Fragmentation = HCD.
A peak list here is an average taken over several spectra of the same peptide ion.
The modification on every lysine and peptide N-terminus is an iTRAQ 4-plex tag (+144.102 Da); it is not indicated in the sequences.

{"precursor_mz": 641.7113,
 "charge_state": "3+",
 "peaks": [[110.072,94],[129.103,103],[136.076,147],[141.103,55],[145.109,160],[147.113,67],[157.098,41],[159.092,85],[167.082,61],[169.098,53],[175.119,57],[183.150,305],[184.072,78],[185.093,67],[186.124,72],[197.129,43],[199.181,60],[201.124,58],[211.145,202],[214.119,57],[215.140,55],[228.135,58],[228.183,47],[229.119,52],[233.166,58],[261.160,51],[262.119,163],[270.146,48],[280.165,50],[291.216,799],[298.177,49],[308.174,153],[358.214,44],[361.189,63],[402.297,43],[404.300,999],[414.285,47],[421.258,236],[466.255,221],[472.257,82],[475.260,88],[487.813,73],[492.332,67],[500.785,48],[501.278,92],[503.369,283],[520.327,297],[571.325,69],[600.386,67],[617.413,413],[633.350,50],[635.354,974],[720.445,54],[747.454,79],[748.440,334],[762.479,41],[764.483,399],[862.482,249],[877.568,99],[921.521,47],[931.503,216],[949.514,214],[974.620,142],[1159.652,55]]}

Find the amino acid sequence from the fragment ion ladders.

For precursor m/z 641.7113 and charge 3+: neutral mass 1922.112 Da.

y series (read from the C-terminus; start 19.018, water plus a proton):
y1 291.216: +272.198 = K(+144.10)
y2 404.300: +113.084 = L/I
y3 503.369: +99.069 = V
y4 617.413: +114.044 = N
y5 764.483: +147.070 = F
y6 877.568: +113.085 = L/I
y7 974.620: +97.052 = P
From the last y ion to the intact peptide (MH+): 948.50 = a stretch that the mass alone does not identify

Start at 1.007 (a proton) and follow the b series from the N-terminus:
b1 308.174: +307.167 = Y with the terminal +144.10
b2 421.258: +113.084 = L/I
b3 520.327: +99.069 = V
b4 635.354: +115.027 = D
b5 748.440: +113.086 = L/I
b6 862.482: +114.042 = N
b7 949.514: +87.032 = S
b9 1159.652: +210.138 = a gap that may be L/I + P (this step gives no order)

We match the spectrum to YLVDLNSPLFNVLK, calculated mass 1922.112 Da. Caveat: nothing in these steps tells L from I.

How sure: 99%
Assigned peaks:
136.076 → Y immonium
145.109 → intact tag
157.098 → internal-SP-CO
167.082 → internal-SP-H2O
183.150 → internal-PL-CO
185.093 → internal-SP
186.124 → internal-NV-CO
201.124 → internal-DL-CO
211.145 → internal-PL
214.119 → internal-NV
228.135 → internal-LN
229.119 → internal-DL
233.166 → internal-LF-CO
261.160 → internal-LF
262.119 → internal-FN
280.165 → internal-SPL-H2O
291.216 → y1
298.177 → internal-SPL
308.174 → b1
358.214 → internal-PLF
361.189 → internal-FNV
404.300 → y2
421.258 → b2
472.257 → internal-PLFN
487.813 → y7 2+
492.332 → a3
503.369 → y3
520.327 → b3
571.325 → internal-PLFNV
600.386 → y4-NH3
617.413 → y4
635.354 → b4
720.445 → a5
747.454 → y5-NH3
748.440 → b5
764.483 → y5
862.482 → b6
877.568 → y6
921.521 → a7
931.503 → b7-H2O
949.514 → b7
974.620 → y7
1159.652 → b9